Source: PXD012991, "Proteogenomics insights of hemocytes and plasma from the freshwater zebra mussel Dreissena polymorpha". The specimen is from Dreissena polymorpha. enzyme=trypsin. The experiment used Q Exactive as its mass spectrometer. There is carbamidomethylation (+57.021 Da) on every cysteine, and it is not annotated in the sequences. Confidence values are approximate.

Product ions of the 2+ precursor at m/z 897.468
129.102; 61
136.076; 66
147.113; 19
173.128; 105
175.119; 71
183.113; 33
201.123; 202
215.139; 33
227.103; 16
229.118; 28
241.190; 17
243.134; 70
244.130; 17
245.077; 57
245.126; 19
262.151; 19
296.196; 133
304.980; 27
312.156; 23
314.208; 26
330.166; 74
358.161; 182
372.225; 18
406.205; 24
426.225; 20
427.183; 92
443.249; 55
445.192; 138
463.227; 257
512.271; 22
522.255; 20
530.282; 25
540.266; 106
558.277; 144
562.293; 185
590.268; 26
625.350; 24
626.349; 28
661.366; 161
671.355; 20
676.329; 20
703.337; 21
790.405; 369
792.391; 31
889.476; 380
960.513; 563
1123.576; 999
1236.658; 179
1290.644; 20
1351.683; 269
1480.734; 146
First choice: LSLEDIYAVEVVGGSSR
Confidence in the match: secure, 99%
Competing matches: -
Modifications: none | Elemental formula: C78H128N20O28 | Intensity explained: 91% | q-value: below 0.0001 | Neutral mass: 1792.921 Da
Fragment annotation:
129.102; 61 <unknown>
136.076; 66 <Imm-Y>
147.113; 19 <unknown>
173.128; 105 <a2>
175.119; 71 <y1>
183.113; 33 <b2-H2O>
201.123; 202 <b2>
215.139; 33 <internal LE-CO>
227.103; 16 <unknown>
229.118; 28 <internal DI>
241.190; 17 <unknown>
243.134; 70 <internal LE>
244.130; 17 <unknown>
245.077; 57 <internal ED>
245.126; 19 <y2-NH3>
262.151; 19 <y2>
296.196; 133 <b3-H2O>
304.980; 27 <unknown>
312.156; 23 <internal SLE-H2O>
314.208; 26 <b3>
330.166; 74 <internal SLE>
358.161; 182 <internal LED>
372.225; 18 <unknown>
406.205; 24 <y4>
426.225; 20 <unknown>
427.183; 92 <unknown>
443.249; 55 <b4>
445.192; 138 <internal SLED>
463.227; 257 <y5>
512.271; 22 <unknown>
522.255; 20 <unknown>
530.282; 25 <a5>
540.266; 106 <b5-H2O>
558.277; 144 <b5>
562.293; 185 <y6>
590.268; 26 <unknown>
625.350; 24 <unknown>
626.349; 28 <unknown>
661.366; 161 <y7>
671.355; 20 <b6>
676.329; 20 <unknown>
703.337; 21 <unknown>
790.405; 369 <y8>
792.391; 31 <unknown>
889.476; 380 <y9>
960.513; 563 <y10>
1123.576; 999 <y11>
1236.658; 179 <y12>
1290.644; 20 <unknown>
1351.683; 269 <y13>
1480.734; 146 <y14>